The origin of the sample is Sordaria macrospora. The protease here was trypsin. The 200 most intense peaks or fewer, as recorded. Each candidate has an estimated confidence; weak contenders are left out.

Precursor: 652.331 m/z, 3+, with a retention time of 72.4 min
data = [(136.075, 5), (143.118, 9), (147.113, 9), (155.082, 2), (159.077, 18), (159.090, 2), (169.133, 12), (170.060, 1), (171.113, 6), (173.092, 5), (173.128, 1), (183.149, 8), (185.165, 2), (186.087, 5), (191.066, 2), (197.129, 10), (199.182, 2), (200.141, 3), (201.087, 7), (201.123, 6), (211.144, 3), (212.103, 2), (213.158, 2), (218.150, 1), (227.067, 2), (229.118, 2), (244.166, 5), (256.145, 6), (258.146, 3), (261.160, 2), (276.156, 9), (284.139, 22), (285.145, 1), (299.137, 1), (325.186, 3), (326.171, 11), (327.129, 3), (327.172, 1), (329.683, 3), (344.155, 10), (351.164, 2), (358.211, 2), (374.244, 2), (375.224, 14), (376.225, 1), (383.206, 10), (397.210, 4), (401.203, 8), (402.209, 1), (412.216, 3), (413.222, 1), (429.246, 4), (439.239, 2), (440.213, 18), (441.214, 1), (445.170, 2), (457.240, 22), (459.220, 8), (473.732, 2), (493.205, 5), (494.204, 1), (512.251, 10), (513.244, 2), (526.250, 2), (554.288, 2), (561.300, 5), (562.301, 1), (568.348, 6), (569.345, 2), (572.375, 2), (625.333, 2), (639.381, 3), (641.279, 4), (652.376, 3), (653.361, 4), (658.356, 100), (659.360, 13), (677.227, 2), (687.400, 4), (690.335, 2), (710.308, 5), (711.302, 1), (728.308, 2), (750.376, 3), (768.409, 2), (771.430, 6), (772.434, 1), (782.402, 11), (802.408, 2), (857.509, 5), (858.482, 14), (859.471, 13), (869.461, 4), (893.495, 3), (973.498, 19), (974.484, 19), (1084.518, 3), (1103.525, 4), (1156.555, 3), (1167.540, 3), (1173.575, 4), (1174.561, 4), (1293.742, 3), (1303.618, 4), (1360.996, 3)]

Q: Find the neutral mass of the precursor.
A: 1953.971 Da. Working: subtract the proton mass 1.00728 from the m/z, then multiply by 3.

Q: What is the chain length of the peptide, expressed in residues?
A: The peptide has 18 residues.

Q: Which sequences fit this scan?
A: SAANLPVEAEDSLPWVEK
Probability: 99%

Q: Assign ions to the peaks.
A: y1 147.113, b2 159.077, immonium W 159.090, int(PV-CO) 169.133, int(EA-CO) 173.092, int(SL-CO) 173.128, int(LP-CO) 183.149, int(AN) 186.087, int(PV) 197.129, int(EA) 201.087, int(SL) 201.123, int(LP) 211.144, b3-H2O 212.103, int(VE) 229.118, int(PW-CO) 256.145, y2-H2O 258.146, y2 276.156, int(PW) 284.139, int(PW) isotope 285.145, int(NLP) 325.186, int(PVE) 326.171, b4-NH3 327.129, int(PVE) isotope 327.172, y5++ 329.683, b4 344.155, y3 375.224, y3 isotope 376.225, int(PWV) 383.206, int(PVEA) 397.210, a5 429.246, b5-NH3 440.213, b5-NH3 isotope 441.214, b5 457.240, int(PWVE) 512.251, int(PVEAE) 526.250, b6 554.288, y4 561.300, y4 isotope 562.301, int(PVEAED) 641.279, y5 658.356, y5 isotope 659.360, y6 771.430, y6 isotope 772.434, b8 782.402, y8 973.498, y9-H2O 1084.518, y10-NH3 1156.555, y10 1173.575

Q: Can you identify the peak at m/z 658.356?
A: Peak m/z 658.356 -> y5: the last 5 residues (PWVEK), charge 1+.

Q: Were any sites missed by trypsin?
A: Zero.